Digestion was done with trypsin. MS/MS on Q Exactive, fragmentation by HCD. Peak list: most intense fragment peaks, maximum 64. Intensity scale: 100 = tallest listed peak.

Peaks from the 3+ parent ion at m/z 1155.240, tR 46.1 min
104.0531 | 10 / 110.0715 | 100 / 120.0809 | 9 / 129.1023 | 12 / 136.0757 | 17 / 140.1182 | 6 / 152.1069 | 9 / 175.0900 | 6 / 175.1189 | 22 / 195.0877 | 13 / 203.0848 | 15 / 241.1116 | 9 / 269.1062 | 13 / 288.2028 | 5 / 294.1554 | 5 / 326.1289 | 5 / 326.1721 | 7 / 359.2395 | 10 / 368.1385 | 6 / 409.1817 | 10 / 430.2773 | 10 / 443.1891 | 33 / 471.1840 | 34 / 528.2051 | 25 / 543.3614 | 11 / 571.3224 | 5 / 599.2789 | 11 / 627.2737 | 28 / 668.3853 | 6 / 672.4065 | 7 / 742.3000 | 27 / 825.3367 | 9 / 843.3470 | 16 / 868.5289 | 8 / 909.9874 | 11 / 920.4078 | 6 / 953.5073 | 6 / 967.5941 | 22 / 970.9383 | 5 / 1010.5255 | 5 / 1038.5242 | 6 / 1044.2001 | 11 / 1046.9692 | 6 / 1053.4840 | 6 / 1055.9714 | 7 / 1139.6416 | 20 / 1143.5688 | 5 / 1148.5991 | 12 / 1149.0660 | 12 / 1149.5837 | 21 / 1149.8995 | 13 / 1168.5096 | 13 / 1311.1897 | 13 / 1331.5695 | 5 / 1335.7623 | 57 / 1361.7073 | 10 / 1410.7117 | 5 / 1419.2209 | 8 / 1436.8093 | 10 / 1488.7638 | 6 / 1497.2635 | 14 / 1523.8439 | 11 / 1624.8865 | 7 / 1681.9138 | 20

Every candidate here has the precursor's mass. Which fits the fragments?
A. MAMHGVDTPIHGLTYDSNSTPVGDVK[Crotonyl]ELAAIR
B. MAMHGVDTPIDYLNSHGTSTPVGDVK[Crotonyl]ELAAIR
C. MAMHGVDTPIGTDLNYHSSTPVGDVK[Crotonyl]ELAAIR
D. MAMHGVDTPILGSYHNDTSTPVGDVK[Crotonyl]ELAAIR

The answer is B, MAMHGVDTPIDYLNSHGTSTPVGDVK[Crotonyl]ELAAIR.

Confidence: near certain, 99%
What each peak is: 104.0531 [Imm-M] | 110.0715 [Imm-H] | 136.0757 [Imm-Y] | 175.0900 [a_2] | 175.1189 [y_1] | 195.0877 [internal HG] | 203.0848 [b_2] | 241.1116 [internal MH-CO] | 269.1062 [internal MH] | 288.2028 [y_2] | 294.1554 [internal HGV] | 326.1289 [internal MHG] | 326.1721 [internal K[Crotonyl]E] | 359.2395 [y_3] | 409.1817 [internal HGVD] | 430.2773 [y_4] | 443.1891 [a_4] | 471.1840 [b_4] | 528.2051 [b_5] | 543.3614 [y_5] | 599.2789 [a_6] | 627.2737 [b_6] | 668.3853 [y_12++] | 672.4065 [y_6] | 742.3000 [b_7] | 825.3367 [b_8-H2O] | 843.3470 [b_8] | 868.5289 [y_7] | 909.9874 [y_17++] | 920.4078 [b_17++] | 953.5073 [y_18++] | 967.5941 [y_8] | 970.9383 [b_18++] | 1010.5255 [y_19++] | 1044.2001 [y_29+++] | 1053.4840 [b_10] | 1055.9714 [b_20-H2O++] | 1139.6416 [y_10] | 1148.5991 [y_21++] | 1168.5096 [b_11] | 1311.1897 [y_24++] | 1331.5695 [b_12] | 1335.7623 [y_12] | 1361.7073 [y_25++] | 1410.7117 [y_26-NH3++] | 1419.2209 [y_26++] | 1436.8093 [y_13] | 1497.2635 [y_28++] | 1523.8439 [y_14] | 1624.8865 [y_15] | 1681.9138 [y_16]